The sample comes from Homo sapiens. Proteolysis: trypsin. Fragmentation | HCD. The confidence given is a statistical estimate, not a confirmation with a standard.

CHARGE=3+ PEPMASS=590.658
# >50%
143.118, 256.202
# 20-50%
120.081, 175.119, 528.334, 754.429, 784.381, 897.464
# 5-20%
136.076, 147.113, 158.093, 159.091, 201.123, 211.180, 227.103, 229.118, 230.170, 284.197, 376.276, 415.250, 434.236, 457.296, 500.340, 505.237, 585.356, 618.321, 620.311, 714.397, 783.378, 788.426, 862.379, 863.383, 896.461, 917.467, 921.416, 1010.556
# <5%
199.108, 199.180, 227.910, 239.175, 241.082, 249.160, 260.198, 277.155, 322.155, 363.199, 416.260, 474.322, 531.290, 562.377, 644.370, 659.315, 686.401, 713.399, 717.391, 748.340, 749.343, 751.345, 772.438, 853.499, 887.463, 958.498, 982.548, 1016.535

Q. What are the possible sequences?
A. (tmt)-ANIPEVEAVLNTDR
Estimated probability: 0.99

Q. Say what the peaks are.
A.
158.093 → y1-NH3
175.119 → y1
230.170 → whole tag
284.197 → AVL internal
415.250 → b2
500.340 → a3
505.237 → y4
528.334 → b3
618.321 → y5
717.391 → y6
754.429 → b5
788.426 → y7
853.499 → b6
917.467 → y8
982.548 → b7
1016.535 → y9

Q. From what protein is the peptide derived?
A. Short transient receptor potential channel 4-associated protein (TRPC4AP, Q8TEL6), residues 491 to 504.

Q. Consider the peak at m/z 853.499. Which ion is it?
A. Ion b6 is the peak at m/z 853.499: the first 6 residues (ANIPEV), charge 1+.

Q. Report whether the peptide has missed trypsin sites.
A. Zero.

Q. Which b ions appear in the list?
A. b2, b3, b5, b6 and b7.